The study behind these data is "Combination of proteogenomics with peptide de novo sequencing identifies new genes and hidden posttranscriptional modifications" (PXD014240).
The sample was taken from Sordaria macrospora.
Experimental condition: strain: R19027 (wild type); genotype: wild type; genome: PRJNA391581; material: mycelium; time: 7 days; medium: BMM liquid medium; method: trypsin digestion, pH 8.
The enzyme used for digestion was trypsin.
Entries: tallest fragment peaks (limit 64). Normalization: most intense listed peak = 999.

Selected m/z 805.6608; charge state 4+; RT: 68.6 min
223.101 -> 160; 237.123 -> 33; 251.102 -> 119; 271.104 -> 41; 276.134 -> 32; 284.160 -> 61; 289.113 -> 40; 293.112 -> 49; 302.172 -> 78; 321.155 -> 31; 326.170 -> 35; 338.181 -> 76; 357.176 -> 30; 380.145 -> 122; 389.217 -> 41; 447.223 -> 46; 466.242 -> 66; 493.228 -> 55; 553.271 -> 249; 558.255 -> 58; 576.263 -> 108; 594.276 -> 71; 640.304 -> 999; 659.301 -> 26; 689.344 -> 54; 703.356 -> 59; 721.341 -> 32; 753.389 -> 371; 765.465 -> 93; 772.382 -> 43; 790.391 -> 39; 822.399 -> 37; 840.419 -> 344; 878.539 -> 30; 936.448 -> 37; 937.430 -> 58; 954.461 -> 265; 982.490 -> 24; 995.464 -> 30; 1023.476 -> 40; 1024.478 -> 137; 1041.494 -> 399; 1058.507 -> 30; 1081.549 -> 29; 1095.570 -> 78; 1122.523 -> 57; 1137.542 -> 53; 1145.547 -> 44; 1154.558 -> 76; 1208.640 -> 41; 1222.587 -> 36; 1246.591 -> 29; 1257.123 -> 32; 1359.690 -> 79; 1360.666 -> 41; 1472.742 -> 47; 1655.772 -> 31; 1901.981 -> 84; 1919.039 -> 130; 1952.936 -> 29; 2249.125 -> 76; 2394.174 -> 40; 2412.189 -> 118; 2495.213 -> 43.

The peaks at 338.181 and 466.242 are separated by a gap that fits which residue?
The residue mass of glutamine (Q) is 128.059, which matches the gap of 128.061.

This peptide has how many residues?
Residue count: 28.

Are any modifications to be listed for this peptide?
Negative.

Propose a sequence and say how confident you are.
* TISYELTYSNEPTRPTVLLSNSLSSQYR [very strong, 99%]

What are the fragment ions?
251.102 internal SY, 271.104 internal SNS-H2O, 284.160 b3-H2O, 289.113 internal SNS, 293.112 internal YE, 302.172 b3, 321.155 y2-NH3, 338.181 y2, 380.145 internal SYE, 447.223 b4-H2O, 466.242 y3, 493.228 internal ISYE, 553.271 y4, 576.263 b5-H2O, 594.276 b5, 640.304 y5, 689.344 b6-H2O, 753.389 y6, 790.391 b7-H2O, 822.399 y7-H2O, 840.419 y7, 936.448 y8-H2O, 937.430 y8-NH3, 954.461 y8, 1023.476 y9-H2O, 1024.478 y9-NH3, 1041.494 y9, 1058.507 b9, 1081.549 y19++, 1137.542 y10-NH3, 1154.558 y10, 1257.123 y22++, 1655.772 b14, 1901.981 y17-NH3, 1919.039 y17, 1952.936 b17, 2249.125 y20, 2394.174 y21-H2O, 2412.189 y21, 2495.213 y22-H2O

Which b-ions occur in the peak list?
b3, b5, b9, b14 and b17.

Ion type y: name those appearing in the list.
y2, y3, y4, y5, y6, y7, y8, y9, y10, y17, y19, y20, y21 and y22.